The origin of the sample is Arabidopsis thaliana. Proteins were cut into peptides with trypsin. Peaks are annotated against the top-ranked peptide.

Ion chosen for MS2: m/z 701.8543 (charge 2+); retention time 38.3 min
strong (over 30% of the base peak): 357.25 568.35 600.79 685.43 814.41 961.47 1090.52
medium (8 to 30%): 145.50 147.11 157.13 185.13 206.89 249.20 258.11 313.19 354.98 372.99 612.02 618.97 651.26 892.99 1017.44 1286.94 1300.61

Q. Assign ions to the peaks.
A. 568.35 y5+, 961.47 y8+, 1090.52 y9+, 357.25 y3+, 600.79 y10-H2O++, 814.41 y7+, 313.19 b3+, 157.13 a2+, 185.13 b2+, 147.11 y1+

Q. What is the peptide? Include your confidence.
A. LAQEFMDPNPIK (prob. 0.99)

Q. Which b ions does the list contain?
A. b2 and b3.

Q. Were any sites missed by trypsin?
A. No site was missed.

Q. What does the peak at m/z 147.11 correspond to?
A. Peak at m/z 147.11, assigned y1+: the last residue (K), charge 1+.

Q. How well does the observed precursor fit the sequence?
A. With a calculated m/z of 701.8554, the error comes to -1.6 ppm.